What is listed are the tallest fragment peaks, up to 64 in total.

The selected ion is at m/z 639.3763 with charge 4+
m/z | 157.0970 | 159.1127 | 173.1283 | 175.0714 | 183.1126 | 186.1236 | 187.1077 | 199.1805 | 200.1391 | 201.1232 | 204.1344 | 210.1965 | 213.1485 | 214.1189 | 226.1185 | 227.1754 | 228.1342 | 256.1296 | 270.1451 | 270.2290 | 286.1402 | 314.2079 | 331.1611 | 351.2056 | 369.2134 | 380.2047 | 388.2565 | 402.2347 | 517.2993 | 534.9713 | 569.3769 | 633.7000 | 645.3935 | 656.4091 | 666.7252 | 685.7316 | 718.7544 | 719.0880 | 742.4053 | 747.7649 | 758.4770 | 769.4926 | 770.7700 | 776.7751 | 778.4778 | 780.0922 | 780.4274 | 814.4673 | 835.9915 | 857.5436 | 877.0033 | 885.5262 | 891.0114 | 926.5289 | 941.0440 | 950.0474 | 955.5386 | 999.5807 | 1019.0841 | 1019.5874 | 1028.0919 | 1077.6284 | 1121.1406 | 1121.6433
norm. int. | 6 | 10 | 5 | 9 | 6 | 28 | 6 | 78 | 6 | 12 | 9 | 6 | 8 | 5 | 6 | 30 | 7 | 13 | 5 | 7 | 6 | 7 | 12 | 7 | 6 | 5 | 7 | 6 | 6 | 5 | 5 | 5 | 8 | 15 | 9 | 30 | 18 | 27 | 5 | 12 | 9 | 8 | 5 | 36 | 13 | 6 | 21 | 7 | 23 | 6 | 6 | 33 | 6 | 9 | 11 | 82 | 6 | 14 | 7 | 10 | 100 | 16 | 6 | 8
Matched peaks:
204.1344 y2 +GK
388.2565 y4 +LA
517.2993 y5 +E
645.3935 y6 +K
758.4770 y7 +I
857.5436 y8 +V
778.4778 y14^2
835.9915 y15^2 +D
885.5262 y16^2 +V
950.0474 y17^2 +E
633.7000 y17^3
999.5807 y18^2 +V
666.7252 y18^3
1028.0919 y19^2 +G
685.7316 y19^3
1077.6284 y20^2 +V
718.7544 y20^3
1121.1406 y21^2 +S
747.7649 y21^3
776.7751 y22^3 +S
814.4673 y23^3 +L
227.1754 b2 +IL
314.2079 b3 +S
1019.5874 b19^2
186.1236 y2-H2O
187.1077 y2-NH3
941.0440 y17-H2O^2
1019.0841 y19-H2O^2
199.1805 a2
157.0970 internal-VG
173.1283 internal-LS-CO
175.0714 internal-SS
183.1126 internal-LS-H2O
201.1232 internal-LS
286.1402 internal-GVE
331.1611 internal-SSVG
719.0880 y20^3 isotope
1121.6433 y21^2 isotope
Rank 1: ILSSVGVEVDAERLTKVIKELAGK
Confidence: 0.99
Runners-up: nothing close
Chemical formula: C113H200N30O36 | Calculated mass: 2553.4742 Da | Precursor error: +0.8 ppm | Intensity explained: 79% | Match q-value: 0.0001 | Residues the ladder does not order: A11-K16, L21-A22, G23-K24

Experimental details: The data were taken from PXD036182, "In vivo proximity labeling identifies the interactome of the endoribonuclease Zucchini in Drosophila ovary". Organism of origin: Drosophila melanogaster. Ovaries lysed in SDS, acetone precipitated, urea denatured, reduced, alkylated, trypsin digested; biotinylated peptides enriched on streptavidin beads and eluted with acetonitrile/TFA; label-free LC-MS/MS on Orbitrap Eclipse. Recorded for this sample: material: ovary; genotype: transgenic Zucchini-TurboID; treatment: bait: Zucchini-TurboID; extract: streptavidin-enriched biotinylated peptides. Protein digestion was performed with trypsin. Instrument and fragmentation method: Orbitrap Eclipse, HCD.